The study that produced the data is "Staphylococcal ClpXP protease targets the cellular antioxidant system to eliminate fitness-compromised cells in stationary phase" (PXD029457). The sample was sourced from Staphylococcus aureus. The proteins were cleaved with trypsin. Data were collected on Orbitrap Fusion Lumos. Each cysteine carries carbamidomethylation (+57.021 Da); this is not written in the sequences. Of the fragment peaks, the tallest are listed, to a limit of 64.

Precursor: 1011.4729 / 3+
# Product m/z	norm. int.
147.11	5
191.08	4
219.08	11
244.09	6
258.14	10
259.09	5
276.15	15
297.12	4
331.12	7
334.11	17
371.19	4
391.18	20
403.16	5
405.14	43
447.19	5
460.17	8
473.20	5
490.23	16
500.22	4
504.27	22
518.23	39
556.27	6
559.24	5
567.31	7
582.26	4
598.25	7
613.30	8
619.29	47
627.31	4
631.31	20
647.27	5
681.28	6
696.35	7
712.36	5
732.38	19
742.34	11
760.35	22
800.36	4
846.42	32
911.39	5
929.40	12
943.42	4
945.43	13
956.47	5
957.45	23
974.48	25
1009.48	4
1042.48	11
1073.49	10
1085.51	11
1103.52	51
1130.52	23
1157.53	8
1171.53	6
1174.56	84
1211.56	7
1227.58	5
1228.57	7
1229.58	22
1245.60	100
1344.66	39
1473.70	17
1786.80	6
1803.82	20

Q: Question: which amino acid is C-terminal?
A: K, lysine.

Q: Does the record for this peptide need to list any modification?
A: Yes. Modification(s): oxidation on M1.

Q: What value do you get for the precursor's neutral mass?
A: The expression (m/z − 1.00728) × 3 evaluates to 3031.397 Da.

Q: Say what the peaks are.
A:
147.11,y1 +K
276.15,y2 +E
391.18,y3 +D
504.27,y4 +L
619.29,y5 +D
732.38,y6 +I
846.42,y7 +N
974.48,y8 +Q
1103.52,y9 +E
1174.56,y10 +A
1245.60,y11 +A
1344.66,y12 +V
1473.70,y13 +E
1803.82,y16 +SNE
219.08,b2 +M[Oxidation]A
334.11,b3 +D
405.14,b4 +A
518.23,b5 +I
631.31,b6 +L
760.35,b7 +E
945.43,b9 +GQ
1073.49,b10 +Q
1130.52,b11 +G
1229.58,b12 +V
258.14,y2-H2O
956.47,y8-H2O
957.45,y8-NH3
1085.51,y9-H2O
1157.53,y10-NH3
1227.58,y11-H2O
1228.57,y11-NH3
1786.80,y16-NH3
500.22,b5-H2O
613.30,b6-H2O
696.35,b7-CH4SO
742.34,b7-H2O
1211.56,b12-H2O
191.08,a2
490.23,a5
244.09,int NE
259.09,int EE
331.12,int SNE
371.19,int ADAI
460.17,int SNEE

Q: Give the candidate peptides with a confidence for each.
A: M[Oxidation]ADAILEGQQGVSNEEVAAEQNIDLDEK
P(correct): 99%

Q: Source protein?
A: Small ribosomal subunit protein uS2 (rpsB, P66543), residues 217 to 244.

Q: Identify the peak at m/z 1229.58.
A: The ion b12 gives the peak at m/z 1229.58; it corresponds to the first 12 residues (MADAILEGQQGV), charge 1+.

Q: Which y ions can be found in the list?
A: y1, y2, y3, y4, y5, y6, y7, y8, y9, y10, y11, y12, y13 and y16.